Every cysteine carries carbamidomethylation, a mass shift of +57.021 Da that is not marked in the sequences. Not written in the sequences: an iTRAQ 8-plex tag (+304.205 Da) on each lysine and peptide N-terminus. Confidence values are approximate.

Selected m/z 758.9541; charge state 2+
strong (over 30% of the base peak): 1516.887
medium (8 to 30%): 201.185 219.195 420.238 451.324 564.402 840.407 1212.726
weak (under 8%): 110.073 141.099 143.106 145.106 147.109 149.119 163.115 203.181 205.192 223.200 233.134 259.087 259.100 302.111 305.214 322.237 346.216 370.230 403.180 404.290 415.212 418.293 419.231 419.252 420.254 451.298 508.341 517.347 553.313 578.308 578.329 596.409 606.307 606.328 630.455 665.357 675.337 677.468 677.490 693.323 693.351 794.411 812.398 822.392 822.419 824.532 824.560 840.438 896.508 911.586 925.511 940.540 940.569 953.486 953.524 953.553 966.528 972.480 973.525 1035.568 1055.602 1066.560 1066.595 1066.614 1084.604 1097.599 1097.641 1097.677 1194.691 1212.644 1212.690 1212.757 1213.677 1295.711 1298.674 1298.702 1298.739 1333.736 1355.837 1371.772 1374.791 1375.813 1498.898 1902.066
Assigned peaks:
- y_1, 451.324
- y_2, 564.402
- y_3, 677.490
- y_4, 824.560
- y_5, 911.586
- y_6, 1097.677
- b_1, 420.238
- b_2, 606.328
- b_3, 693.351
- b_4, 840.407
- b_5, 953.486
- b_6, 1066.595
- b_3-H2O, 675.337
- b_4-H2O, 822.419
- a_2, 578.329
- a_3, 665.357
- a_5, 925.511
- tag ion, 305.214
Top hit: DWSFILK - very likely
Mods: only the fixed ones
Elemental formula: C59[13C]14H113N15[15N]2O17
Mass error: +1.7 ppm
Share of listed intensity explained: 25%
Bonds covered: 6 of 6
Observed mass: 1515.894 Da
Order not fixed by the main ion series: none

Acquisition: Taxonomy: Arachis hypogaea. Experimental condition: run type: fraction series; material: shell; extract: high-pH reversed-phase peptide fraction; itraq channels: mixed treatment conditions. Peptides were generated by digestion with trypsin. MS used: TripleTOF 5600.